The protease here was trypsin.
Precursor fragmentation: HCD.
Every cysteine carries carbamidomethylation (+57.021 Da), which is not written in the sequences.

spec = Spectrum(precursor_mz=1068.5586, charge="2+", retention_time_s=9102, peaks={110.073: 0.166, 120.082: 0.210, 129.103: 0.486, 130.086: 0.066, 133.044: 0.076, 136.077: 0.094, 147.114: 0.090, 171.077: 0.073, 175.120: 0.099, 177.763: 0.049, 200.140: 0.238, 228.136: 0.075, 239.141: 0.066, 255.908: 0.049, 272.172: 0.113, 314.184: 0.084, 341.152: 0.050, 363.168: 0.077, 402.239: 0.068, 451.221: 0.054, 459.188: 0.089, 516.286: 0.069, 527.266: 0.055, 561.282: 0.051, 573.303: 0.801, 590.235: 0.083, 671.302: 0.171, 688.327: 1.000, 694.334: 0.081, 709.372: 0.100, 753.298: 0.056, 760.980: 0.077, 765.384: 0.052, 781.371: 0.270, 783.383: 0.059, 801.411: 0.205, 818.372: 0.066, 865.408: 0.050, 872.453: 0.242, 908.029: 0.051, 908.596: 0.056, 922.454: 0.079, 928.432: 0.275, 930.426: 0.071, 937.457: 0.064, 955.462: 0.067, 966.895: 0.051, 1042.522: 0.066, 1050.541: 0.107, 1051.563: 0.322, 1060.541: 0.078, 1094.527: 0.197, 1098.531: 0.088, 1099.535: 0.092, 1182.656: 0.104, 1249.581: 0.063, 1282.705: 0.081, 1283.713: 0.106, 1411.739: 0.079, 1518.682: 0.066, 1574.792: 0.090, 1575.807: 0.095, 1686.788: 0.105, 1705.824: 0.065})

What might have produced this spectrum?
1. AKNTFYETLPVAIN(deam)GNGPTK [almost certain]

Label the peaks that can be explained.
immonium F 120.082 | y1-H2O+ 129.103 | y1-NH3+ 130.086 | immonium Y 136.077 | y1+ 147.114 | b2+ 200.140 | b3+ 314.184 | internal NTF 363.168 | y4+ 402.239 | y5+ 516.286 | y6+ 573.303 | y7-NH3+ 671.302 | y7+ 688.327 | y8+ 801.411 | y9+ 872.453 | b8-H2O+ 937.457 | b8+ 955.462 | b9-H2O+ 1050.541 | y11-NH3+ 1051.563 | y13+ 1282.705 | y13+ iso1 1283.713 | y14+ 1411.739 | y15+ 1574.792 | y15+ iso1 1575.807

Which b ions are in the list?
b2, b3 and b8.

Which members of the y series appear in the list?
y1, y4, y5, y6, y7, y8, y9, y13, y14 and y15.